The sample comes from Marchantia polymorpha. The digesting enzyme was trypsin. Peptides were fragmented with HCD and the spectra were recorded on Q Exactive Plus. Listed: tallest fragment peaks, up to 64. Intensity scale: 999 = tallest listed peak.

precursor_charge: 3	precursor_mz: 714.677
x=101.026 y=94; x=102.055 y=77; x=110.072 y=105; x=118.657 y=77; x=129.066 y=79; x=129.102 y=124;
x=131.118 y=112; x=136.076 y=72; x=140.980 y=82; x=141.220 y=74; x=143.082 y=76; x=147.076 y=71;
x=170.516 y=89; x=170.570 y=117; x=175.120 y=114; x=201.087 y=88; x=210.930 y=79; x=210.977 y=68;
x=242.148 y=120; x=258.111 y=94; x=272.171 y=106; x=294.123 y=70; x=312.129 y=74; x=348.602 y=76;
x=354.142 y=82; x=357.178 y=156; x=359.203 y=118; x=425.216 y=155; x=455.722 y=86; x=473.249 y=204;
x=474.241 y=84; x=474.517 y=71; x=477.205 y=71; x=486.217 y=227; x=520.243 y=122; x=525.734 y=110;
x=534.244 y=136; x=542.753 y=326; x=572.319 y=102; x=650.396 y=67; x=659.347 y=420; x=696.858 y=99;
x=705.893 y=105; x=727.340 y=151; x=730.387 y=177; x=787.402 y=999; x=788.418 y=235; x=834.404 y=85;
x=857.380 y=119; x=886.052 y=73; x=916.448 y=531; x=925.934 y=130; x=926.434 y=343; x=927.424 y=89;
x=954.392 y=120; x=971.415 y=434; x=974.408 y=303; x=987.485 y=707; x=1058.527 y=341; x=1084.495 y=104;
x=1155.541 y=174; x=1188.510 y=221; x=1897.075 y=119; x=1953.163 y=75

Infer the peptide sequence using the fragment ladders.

Precursor record: m/z 714.677 | charge 3+ | neutral mass 2141.009 Da.

y series read C-terminus first; origin at water plus a proton (19.018):
y1 175.120: +156.102 = R
y2 272.171: +97.051 = P
y3 359.203: +87.032 = S
y4 473.249: +114.046 = N
y5 572.319: +99.070 = V
y6 659.347: +87.028 = S
y7 730.387: +71.040 = A
y8 787.402: +57.015 = G
y9 916.448: +129.046 = E
y10 987.485: +71.037 = A
y11 1058.527: +71.042 = A
Interval from the last y ion to the full peptide (MH+): 1083.49 = a stretch of undetermined residues

Beginning at a proton (1.007), read the b ions from the N-terminus:
b? 312.129: +311.122 = a stretch of undetermined residues
b? 425.216: +113.087 = L/I
b? 857.380: +432.164 = a stretch of undetermined residues
b? 971.415: +114.035 = N
b? 1084.495: +113.080 = L/I
b? 1155.541: +71.046 = A

Sequence with mass gaps: [311.122 Da]L[432.164 Da]NLAAEGASVNSPR. Each L may be isoleucine.

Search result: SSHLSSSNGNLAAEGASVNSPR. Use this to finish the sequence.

SSH accounts for the 311.122 gap (calc. 311.123).
SSSNG accounts for the 432.164 gap (calc. 432.160).
Total: 2141.010 Da calculated, 2141.009 Da from the precursor.

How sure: 99%
Fragment matches: 787.402 [y8] | 987.485 [y10] | 916.448 [y9] | 971.415 [b10] | 659.347 [y6] | 1058.527 [y11] | 542.753 [b11++] | 486.217 [b10++] | 473.249 [y4] | 730.387 [y7] | 1155.541 [b12] | 357.178 [y7-NH3++] | 425.216 [b4] | 534.244 [b11-NH3++] | 954.392 [b10-NH3] | 857.380 [b9] | 359.203 [y3] | 175.120 [y1] | 272.171 [y2] | 110.072 [Imm-H] | 1084.495 [b11] | 572.319 [y5] | 258.111 [int(AEG)] | 927.424 [b20-NH3++] | 201.087 [int(AE)] | 129.066 [int(GA)] | 102.055 [Imm-E] | 143.082 [int(AA)] | 312.129 [b3] | 477.205 [b10-H2O++] | 147.076 [a2] | 294.123 [b3-H2O]